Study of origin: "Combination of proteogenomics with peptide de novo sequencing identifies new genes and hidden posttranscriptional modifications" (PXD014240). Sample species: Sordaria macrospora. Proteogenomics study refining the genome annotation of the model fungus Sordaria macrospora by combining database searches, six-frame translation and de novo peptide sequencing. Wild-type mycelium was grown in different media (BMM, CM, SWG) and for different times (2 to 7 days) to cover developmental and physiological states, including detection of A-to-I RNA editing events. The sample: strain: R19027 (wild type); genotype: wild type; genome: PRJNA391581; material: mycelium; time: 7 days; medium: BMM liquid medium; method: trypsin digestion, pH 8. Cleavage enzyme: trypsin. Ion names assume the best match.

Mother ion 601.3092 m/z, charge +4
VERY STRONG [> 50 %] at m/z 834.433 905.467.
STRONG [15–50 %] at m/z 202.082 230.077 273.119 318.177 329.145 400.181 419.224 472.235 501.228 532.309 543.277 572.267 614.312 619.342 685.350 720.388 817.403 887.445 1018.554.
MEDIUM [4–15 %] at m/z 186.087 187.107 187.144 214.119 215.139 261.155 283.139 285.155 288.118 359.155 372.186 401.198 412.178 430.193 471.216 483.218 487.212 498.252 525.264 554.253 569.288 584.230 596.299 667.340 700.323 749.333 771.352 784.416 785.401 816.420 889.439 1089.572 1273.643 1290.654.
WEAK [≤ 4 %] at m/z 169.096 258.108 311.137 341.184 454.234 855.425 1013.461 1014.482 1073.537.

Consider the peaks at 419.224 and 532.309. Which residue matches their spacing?
They sit 113.085 apart, and that matches leucine or isoleucine (L/I) (residue mass 113.084).

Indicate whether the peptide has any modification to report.
No, there is none to report.

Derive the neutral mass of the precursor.
2401.208 Da, which is the difference m/z − 1.00728 multiplied by 4.

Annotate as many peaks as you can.
VS-18 internal = 169.096 | NA internal = 186.087 | VS internal = 187.107 | a2 = 187.144 | SN internal = 202.082 | VN internal = 214.119 | b2 = 215.139 | ND internal = 230.077 | DAA internal = 258.108 | y2 = 261.155 | SNA internal = 273.119 | AVN internal = 285.155 | TDA internal = 288.118 | y3 = 318.177 | VND internal = 329.145 | TDAA internal = 359.155 | VSNA internal = 372.186 | AVND internal = 400.181 | b4 = 401.198 | y4 = 419.224 | b5-18 = 454.234 | b5 = 472.235 | b6-18 = 525.264 | y5 = 532.309 | b6 = 543.277 | b7-18 = 596.299 | b7 = 614.312 | y6 = 619.342 | b8-18 = 667.340 | b8 = 685.350 | y7 = 720.388 | b9 = 784.416 | y8-18 = 816.420 | y8-17 = 817.403 | y8 = 834.433 | y9-18 = 887.445 | y9 = 905.467 | y10 = 1018.554 | y13-17 = 1273.643 | y13 = 1290.654

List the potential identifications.
ITDAAAAAVNDVSNALANTSLTGNK
P(correct): 99%
Other candidates: n/a

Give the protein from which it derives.
RRM domain-containing protein (SMACR_04785, A0A8S9A4D6), residues 8 to 32.

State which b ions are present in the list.
b2, b4, b5, b6, b7, b8 and b9.

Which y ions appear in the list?
y2, y3, y4, y5, y6, y7, y8, y9, y10 and y13.